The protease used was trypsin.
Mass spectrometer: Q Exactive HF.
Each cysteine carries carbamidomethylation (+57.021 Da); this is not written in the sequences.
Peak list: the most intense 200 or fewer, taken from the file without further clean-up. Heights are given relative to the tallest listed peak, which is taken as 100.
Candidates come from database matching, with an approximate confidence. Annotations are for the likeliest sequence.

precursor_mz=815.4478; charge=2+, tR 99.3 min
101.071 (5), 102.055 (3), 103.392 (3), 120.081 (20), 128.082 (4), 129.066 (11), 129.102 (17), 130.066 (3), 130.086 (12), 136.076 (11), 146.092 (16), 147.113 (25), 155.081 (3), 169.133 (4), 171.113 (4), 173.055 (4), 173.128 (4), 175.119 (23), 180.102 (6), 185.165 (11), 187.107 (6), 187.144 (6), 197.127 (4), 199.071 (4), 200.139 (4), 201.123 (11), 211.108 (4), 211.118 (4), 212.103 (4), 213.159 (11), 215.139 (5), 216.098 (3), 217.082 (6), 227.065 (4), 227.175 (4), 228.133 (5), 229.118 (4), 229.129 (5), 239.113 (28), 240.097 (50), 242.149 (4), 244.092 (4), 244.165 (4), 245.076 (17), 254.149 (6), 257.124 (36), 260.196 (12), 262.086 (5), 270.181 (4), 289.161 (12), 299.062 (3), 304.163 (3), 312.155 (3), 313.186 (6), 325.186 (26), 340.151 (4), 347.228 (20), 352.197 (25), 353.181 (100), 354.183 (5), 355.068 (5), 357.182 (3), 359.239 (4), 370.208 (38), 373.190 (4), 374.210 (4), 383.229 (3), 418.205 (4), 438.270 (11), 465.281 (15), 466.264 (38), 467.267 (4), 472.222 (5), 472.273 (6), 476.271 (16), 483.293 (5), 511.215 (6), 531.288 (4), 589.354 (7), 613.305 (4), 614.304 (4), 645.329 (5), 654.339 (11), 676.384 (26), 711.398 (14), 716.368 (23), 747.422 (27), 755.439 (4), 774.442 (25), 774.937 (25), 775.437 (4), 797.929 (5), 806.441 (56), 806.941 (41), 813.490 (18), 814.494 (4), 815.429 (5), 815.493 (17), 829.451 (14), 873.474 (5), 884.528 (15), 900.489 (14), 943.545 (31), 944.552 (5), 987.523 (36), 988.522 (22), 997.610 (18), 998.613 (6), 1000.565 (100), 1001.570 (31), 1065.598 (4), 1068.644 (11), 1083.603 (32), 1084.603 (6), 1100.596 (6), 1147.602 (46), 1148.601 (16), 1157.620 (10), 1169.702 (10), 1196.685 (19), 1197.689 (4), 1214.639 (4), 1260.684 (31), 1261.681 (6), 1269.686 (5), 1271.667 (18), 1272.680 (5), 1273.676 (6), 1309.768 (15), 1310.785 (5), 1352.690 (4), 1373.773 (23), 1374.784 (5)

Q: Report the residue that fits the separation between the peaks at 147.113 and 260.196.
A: The separation is 113.083, consistent with leucine or isoleucine (L/I) at residue mass 113.084.

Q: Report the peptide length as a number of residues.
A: 15 residues in total.

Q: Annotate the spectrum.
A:
y_1 +K: 147.113
y_2 +I: 260.196
y_3 +S: 347.228
y_4 +E: 476.271
y_5 +L: 589.354
y_6 +S: 676.384
y_7 +A: 747.422
y_9 +PV: 943.545
y_9 2+: 472.273
y_10 +G: 1000.565
y_11 +M[+15.9949]: 1147.602
y_12 +L: 1260.684
y_13 +L: 1373.773
b_2 +QQ: 257.124
b_3 +L: 370.208
b_4 +L: 483.293
y_1-H2O: 129.102
y_1-NH3: 130.086
y_11-CH4SO: 1083.603
y_12-CH4SO: 1196.685
y_13-CH4SO: 1309.768
b_2-H2O: 239.113
b_2-NH3: 240.097
b_3-H2O: 352.197
b_3-NH3: 353.181
b_4-H2O: 465.281
b_4-NH3: 466.264
b_5-NH3: 613.305
b_13-H2O: 1352.690
a_1: 101.071
a_2: 229.129
prec-H2O 2+: 806.441
internal-GP: 155.081
internal-PV-CO: 169.133
internal-VA: 171.113
internal-SL-CO: 173.128
internal-PV: 197.127
internal-ES-H2O: 199.071
internal-SL: 201.123
internal-ES: 217.082
internal-LL: 227.175
internal-QL: 242.149
internal-GPV: 254.149
internal-GPVA: 325.186
internal-LLM[+15.9949]: 374.210
imm. E: 102.055
b_3-NH3 M+1: 354.183
b_4-NH3 M+1: 467.267
prec-H2O 2+ M+1: 806.941
y_9 M+1: 944.552
y_10 M+1: 1001.570
y_11-CH4SO M+1: 1084.603
y_11 M+1: 1148.601
y_12-CH4SO M+1: 1197.689
y_12 M+1: 1261.681
y_13 M+1: 1374.784

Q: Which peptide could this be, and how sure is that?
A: QQLLM[+15.9949]GPVASLESIK
How sure: 99%